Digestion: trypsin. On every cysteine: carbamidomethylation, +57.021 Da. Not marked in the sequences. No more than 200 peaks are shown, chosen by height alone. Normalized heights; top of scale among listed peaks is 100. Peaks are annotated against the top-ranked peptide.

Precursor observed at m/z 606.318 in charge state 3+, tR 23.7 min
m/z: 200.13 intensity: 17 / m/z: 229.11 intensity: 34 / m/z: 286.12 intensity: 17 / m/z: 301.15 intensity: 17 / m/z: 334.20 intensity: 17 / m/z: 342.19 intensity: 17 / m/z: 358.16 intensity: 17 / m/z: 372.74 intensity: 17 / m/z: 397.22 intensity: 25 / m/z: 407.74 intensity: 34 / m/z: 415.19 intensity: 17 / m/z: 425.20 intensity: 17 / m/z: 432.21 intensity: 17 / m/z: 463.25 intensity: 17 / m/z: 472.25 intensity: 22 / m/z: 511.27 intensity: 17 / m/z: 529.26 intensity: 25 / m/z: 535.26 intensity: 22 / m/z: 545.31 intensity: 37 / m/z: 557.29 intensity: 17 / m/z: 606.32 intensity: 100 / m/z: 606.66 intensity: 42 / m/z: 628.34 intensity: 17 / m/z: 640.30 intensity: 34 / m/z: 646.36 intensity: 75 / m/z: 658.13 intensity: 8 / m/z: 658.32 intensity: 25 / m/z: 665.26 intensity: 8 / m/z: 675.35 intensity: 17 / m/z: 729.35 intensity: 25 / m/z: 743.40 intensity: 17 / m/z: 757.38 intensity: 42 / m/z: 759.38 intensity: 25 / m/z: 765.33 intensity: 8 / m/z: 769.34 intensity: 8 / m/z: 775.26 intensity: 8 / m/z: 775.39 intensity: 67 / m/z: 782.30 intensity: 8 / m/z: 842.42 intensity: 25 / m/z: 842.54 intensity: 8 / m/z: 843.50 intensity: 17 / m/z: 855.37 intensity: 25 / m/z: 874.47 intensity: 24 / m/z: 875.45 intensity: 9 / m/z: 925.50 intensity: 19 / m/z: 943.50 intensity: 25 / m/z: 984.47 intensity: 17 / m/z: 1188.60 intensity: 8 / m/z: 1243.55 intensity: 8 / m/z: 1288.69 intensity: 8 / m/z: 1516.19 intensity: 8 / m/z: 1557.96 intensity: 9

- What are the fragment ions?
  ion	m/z
y4	432.21
y5 +I	545.31
y6 +T	646.36
y7 +E	775.39
y8 +V	874.47
y12	1288.69
b4	529.26
b5 +E	658.32
b7 +IA	842.42
b8 +T	943.50
b8++	472.25
y3-NH3	301.15
y4-NH3	415.19
y6-H2O	628.34
y7-H2O	757.38
b3-NH3	397.22
b4-H2O	511.27
b5-H2O	640.30
b8-H2O	925.50
b8-H2O++	463.25
precursor+++	606.32
internal DEI	358.16

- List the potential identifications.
  ERKDEIATVETINNGK [confident]

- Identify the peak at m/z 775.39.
  Peak at m/z 775.39, assigned y7: the last 7 residues (ETINNGK), charge 1+.